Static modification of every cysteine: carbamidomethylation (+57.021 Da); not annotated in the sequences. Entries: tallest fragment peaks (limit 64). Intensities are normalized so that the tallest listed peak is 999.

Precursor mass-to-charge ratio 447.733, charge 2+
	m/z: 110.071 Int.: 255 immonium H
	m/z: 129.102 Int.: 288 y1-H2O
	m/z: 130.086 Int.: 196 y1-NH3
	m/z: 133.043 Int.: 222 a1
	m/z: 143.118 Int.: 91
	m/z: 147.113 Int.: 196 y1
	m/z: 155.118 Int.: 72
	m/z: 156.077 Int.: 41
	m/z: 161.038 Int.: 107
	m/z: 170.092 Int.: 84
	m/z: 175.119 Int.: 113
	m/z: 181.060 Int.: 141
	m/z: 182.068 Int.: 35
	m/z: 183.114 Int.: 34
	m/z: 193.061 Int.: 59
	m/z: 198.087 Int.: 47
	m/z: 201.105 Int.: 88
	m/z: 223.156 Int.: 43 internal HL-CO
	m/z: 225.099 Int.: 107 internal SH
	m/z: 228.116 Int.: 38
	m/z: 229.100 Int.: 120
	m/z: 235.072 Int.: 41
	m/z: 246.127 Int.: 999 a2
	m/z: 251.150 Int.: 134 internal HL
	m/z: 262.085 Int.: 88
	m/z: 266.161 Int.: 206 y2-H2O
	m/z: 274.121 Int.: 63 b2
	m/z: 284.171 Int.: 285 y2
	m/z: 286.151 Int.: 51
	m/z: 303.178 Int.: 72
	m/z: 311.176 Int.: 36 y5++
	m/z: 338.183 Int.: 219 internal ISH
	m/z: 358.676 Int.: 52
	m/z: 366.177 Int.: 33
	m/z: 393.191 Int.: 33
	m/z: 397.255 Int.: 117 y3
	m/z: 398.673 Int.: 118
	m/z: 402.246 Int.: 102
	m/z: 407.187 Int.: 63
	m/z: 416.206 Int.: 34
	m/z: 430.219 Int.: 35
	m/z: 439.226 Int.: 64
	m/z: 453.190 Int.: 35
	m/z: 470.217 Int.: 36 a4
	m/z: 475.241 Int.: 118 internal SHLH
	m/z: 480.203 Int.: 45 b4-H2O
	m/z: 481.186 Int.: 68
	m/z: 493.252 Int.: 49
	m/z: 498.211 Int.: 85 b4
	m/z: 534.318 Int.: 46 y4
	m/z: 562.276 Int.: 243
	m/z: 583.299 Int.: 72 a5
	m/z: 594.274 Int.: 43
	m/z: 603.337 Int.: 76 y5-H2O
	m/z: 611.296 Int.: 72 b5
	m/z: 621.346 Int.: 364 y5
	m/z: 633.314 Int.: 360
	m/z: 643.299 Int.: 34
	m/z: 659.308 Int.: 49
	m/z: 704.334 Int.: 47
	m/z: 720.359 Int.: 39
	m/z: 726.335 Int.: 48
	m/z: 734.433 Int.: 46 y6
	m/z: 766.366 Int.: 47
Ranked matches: {"CISHLHK": 0.99}
Modifications: only the fixed ones; Share of listed intensity explained: 60%; Bonds covered: 6 of 6; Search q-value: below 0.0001; Source protein: Scaffold attachment factor B1 (Safb, D3YXK2); Residues whose order the peaks leave open: none

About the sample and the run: The sample was taken from Mus musculus. Proteins were subjected to digestion with trypsin. Instrument: Orbitrap Exploris 480, HCD.